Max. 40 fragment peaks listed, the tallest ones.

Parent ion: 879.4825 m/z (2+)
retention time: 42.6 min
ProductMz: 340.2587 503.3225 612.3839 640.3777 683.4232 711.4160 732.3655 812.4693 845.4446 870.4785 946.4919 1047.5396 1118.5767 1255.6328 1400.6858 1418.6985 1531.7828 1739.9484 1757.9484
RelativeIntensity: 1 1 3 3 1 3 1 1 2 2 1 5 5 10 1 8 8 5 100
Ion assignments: y7 732.37; y8 +L 845.44; y9 +T 946.49; y10 +T 1047.54; y11 +A 1118.58; y12 +H 1255.63; y13 +Y 1418.70; y14 +I 1531.78; b3 +LLI 340.26; b4 +Y 503.32; b5 +H 640.38; b6 +A 711.42; b7 +T 812.47; y13-H2O 1400.69; a5 612.38; a6 683.42; prec-H2O++ 870.48; prec 1757.95
Leading candidate: LLIYHATTLQSGTPSR (prob. 0.99)
Modifications: none | Theoretical neutral mass: 1756.9472 Da | Share of listed intensity explained: 97% | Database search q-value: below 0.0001 | Observed mass: 1756.950 Da

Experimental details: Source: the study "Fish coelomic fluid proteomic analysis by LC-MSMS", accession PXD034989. Cleavage enzyme: trypsin. Spectrometer: timsTOF Pro.